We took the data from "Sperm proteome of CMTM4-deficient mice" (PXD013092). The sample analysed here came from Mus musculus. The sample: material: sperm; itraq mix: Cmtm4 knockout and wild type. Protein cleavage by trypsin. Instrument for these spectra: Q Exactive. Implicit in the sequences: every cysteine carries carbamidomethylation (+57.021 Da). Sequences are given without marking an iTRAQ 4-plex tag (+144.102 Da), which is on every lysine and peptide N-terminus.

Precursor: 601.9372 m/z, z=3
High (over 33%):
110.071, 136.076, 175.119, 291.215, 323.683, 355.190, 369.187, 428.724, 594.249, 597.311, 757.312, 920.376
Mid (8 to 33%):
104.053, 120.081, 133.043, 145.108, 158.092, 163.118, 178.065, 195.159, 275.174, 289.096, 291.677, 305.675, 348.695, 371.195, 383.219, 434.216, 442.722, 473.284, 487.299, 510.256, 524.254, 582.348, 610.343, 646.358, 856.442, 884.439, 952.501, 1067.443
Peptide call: KCCFYYCQMR
Posterior probability: 99%
Runners-up: none close
Mods: only the fixed ones
Precursor mass error: -3.9 ppm
Backbone bonds with an ion: 6 of 9
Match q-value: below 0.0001
Source protein: WAP four-disulfide core domain protein 15A (Wfdc15a, Q8BH89)
Position in protein: 62-71
Taxon: Mus musculus
Annotated peaks:
y_1: 175.12
y_3: 434.22
y_4: 594.25
y_5: 757.31
y_6: 920.38
y_7: 1067.44
b_3++: 369.19
b_4: 884.44
b_4++: 442.72
b_5++: 524.25
y_1-NH3: 158.09
a_4: 856.44
immonium M: 104.05
immonium F: 120.08
immonium C(cam): 133.04
immonium Y: 136.08
tag ion: 145.11